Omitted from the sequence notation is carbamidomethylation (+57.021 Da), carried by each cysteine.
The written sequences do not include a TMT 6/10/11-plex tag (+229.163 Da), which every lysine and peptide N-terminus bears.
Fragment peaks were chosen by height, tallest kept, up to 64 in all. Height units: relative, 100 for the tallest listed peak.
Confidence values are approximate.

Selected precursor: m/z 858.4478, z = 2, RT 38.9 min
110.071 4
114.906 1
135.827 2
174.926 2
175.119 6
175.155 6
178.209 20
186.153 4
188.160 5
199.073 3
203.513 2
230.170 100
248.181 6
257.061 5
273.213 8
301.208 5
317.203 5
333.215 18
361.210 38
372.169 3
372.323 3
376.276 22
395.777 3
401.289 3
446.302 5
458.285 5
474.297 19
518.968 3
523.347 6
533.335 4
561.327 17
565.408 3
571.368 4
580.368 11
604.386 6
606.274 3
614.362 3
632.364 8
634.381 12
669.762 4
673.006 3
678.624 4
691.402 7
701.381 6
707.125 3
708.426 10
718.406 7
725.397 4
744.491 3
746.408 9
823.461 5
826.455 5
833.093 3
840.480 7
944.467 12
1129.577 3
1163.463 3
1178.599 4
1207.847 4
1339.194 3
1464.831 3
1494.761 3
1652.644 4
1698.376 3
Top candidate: MLSANM(ox)DQGFK [firm, 99%]
Elemental formula: C68[13C]8H124N16[15N]2O22S2; Precursor error: +1.3 ppm; Backbone bonds with an ion: 10 of 10; Species: Mus musculus
Identified fragments:
  230.170 intact tag
  361.210 b1
  376.276 y1
  474.297 b2
  333.215 a1
  561.327 b3
  944.467 b7-CH4SO
  580.368 y3
  708.426 y4
  746.408 b5
  632.364 b4
  691.402 y4-NH3
  523.347 y2
  826.455 prec-CH4SO++
  446.302 a2
  823.461 y5
  1178.599 y9-CH4SO
  533.335 a3
  614.362 b4-H2O

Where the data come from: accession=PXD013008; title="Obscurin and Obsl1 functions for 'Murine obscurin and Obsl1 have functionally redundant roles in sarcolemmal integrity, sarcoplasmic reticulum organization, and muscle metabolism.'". Sample origin: Mus musculus. Recorded for this sample: run type: fraction series; material: soleus muscle. Digestion protease: trypsin. Fragmentation: HCD; instrument: LTQ Orbitrap Elite.